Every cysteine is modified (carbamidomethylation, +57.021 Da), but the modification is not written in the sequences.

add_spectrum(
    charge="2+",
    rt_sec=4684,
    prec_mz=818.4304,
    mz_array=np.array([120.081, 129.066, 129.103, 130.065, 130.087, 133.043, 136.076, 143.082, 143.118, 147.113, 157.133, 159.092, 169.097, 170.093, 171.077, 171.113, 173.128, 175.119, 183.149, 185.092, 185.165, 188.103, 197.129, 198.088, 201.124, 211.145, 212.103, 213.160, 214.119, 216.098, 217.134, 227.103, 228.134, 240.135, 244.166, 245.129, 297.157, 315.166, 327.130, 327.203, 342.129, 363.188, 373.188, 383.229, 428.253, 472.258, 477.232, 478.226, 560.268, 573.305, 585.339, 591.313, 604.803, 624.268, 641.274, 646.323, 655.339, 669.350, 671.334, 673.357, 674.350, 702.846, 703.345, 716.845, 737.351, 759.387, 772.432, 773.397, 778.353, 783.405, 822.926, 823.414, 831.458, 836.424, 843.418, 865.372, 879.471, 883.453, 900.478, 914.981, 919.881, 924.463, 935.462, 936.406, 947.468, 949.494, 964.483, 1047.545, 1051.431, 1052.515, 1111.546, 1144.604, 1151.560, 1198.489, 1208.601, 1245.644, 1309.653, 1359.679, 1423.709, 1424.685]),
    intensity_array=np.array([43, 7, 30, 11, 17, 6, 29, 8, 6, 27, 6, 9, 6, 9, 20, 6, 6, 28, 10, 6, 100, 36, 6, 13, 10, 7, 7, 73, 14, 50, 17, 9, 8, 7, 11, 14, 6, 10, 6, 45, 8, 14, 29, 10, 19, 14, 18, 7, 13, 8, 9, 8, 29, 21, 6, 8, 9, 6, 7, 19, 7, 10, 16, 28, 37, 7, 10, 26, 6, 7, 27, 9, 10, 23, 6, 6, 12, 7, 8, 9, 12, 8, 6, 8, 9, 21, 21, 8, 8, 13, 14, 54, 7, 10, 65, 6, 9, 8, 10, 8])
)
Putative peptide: IVNTPFQVLM(ox)NSEK
Confidence in the match: very likely, 90%
Elemental formula: C72H118N18O23S | Mass error: +7.6 ppm | Explained intensity: 62% | Species: Homo sapiens
Ions assigned: y1+ = 147.113 | y3+ = 363.188 | y4+ = 477.232 | y5+ = 624.268 | y6+ = 737.351 | y7+ = 836.424 | y8+ = 964.483 | y9+ = 1111.546 | y10+ = 1208.601 | y10++ = 604.803 | y11+ = 1309.653 | y12+ = 1423.709 | b2+ = 213.160 | b3+ = 327.203 | b4+ = 428.253 | y1-H2O+ = 129.103 | y1-NH3+ = 130.087 | y5-CH4SO+ = 560.268 | y6-CH4SO+ = 673.357 | y8-CH4SO+ = 900.478 | y9-CH4SO+ = 1047.545 | y10-CH4SO+ = 1144.604 | y11-CH4SO+ = 1245.644 | y11-H2O++ = 646.323 | y12-H2O++ = 703.345 | b7-NH3+ = 783.405 | a2+ = 185.165 | int. NT-CO = 188.103 | int. NT-H2O = 198.088 | int. VN = 214.119 | int. NT = 216.098 | int. PF-CO = 217.134 | int. QV = 228.134 | int. PF = 245.129 | int. VNT-H2O = 297.157 | int. VNT = 315.166 | int. PFQ = 373.188 | int. PFQV = 472.258 | int. PFQVL = 585.339 | immonium F = 120.081

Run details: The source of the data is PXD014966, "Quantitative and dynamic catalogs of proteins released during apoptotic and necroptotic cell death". The origin of the sample is Homo sapiens. Digestion protease: trypsin. The technique used to fragment the peptides was HCD.